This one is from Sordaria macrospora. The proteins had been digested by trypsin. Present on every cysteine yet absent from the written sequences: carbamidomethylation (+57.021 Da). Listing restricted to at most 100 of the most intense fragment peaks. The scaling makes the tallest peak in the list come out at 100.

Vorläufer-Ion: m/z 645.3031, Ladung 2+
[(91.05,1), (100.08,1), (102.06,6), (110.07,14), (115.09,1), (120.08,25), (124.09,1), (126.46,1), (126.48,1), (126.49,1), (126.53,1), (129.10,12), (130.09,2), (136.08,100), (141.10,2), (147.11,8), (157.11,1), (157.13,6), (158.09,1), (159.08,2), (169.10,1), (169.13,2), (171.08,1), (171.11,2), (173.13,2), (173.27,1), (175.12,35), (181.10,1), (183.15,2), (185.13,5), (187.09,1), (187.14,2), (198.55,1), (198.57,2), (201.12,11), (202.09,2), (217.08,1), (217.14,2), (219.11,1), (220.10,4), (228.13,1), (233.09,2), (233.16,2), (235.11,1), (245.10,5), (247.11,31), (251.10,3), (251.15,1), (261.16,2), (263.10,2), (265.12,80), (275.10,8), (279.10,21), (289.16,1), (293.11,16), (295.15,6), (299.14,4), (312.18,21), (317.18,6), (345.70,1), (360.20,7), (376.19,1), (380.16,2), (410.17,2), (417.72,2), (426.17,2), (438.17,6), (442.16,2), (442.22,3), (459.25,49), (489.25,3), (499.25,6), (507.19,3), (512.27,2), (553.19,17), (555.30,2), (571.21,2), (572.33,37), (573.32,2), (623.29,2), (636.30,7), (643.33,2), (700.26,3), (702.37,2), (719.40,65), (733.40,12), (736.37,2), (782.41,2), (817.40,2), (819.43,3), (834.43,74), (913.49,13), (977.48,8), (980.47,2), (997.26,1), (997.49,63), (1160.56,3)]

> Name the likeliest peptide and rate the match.
EYYDFLFHR
Confidence: 99%
Next best: -

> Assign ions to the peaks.
175.12 y(1)
312.18 y(2)
459.25 y(3)
572.33 y(4)
719.40 y(5)
360.20 y(5)²⁺
834.43 y(6)
417.72 y(6)²⁺
997.49 y(7)
499.25 y(7)²⁺
1160.56 y(8)
293.11 b(2)
571.21 b(4)
157.11 y(1)-H2O
158.09 y(1)-NH3
295.15 y(2)-NH3
442.22 y(3)-NH3
555.30 y(4)-NH3
702.37 y(5)-NH3
817.40 y(6)-NH3
980.47 y(7)-NH3
275.10 b(2)-H2O
438.17 b(3)-H2O
553.19 b(4)-H2O
700.26 b(5)-H2O
102.06 a(1)
265.12 a(2)
636.30 p-H2O²⁺
233.16 internal FL-CO
235.11 internal DF-CO
251.10 internal YD-CO
261.16 internal FL
263.10 internal DF
279.10 internal YD
376.19 internal DFL
426.17 internal YDF
442.16 internal YYD
110.07 imm. H
120.08 imm. F
136.08 imm. Y

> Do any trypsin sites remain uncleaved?
No missed sites.